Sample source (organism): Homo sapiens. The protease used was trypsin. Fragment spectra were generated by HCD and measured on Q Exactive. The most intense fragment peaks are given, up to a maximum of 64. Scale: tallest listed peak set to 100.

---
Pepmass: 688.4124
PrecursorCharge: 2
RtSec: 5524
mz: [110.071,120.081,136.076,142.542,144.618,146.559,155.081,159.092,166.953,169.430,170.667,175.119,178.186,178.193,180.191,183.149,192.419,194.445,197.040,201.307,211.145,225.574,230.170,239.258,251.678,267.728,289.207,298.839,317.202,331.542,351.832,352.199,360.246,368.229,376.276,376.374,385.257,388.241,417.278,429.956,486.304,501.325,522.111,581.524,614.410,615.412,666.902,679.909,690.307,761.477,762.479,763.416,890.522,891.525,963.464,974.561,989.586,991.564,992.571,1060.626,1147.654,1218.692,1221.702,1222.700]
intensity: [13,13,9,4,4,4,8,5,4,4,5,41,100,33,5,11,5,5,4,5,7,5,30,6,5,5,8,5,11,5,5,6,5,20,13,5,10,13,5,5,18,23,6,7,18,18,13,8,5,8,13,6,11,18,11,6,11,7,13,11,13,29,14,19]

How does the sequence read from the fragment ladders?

A neutral mass of 1374.810 Da follows from the precursor at m/z 688.4124 with charge 2+.

Beginning at water plus a proton (19.018), read the y ions from the C-terminus:
y1 175.119: +156.101 = R
y3 385.257: +210.138 = a gap that may be L/I + P (this step gives no order)
y4 486.304: +101.047 = T
What remains between the final y ion and the whole peptide (MH+)? 889.51 = unidentified residues

b ions, from the N-terminus, starting at a proton (1.007):
b1 317.202: +316.195 = S with the terminal +229.16
b2 388.241: +71.039 = A
b3 501.325: +113.084 = L/I
b4 614.410: +113.085 = L/I
b5 761.477: +147.067 = F
b6 890.522: +129.045 = E
b7 991.564: +101.042 = T
Delta (MH+ - H2O - last b): 366.24 = unidentified residues

Together the steps give [+229.1629]-SALLFET[210.138]R, with each open stretch written as its mass. I and L are not distinguished.

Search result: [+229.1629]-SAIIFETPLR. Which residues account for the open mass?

Gap 210.138 -> PL (210.137)
The whole peptide comes to 1374.807 Da, against 1374.810 measured.

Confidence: 99%
Identified fragments: 120.081 [immonium F], 175.119 [y_1], 230.170 [intact tag], 289.207 [a_1], 317.202 [b_1], 360.246 [a_2], 368.229 [y_3-NH3], 385.257 [y_3], 388.241 [b_2], 486.304 [y_4], 501.325 [b_3], 614.410 [b_4], 761.477 [b_5], 890.522 [b_6], 991.564 [b_7]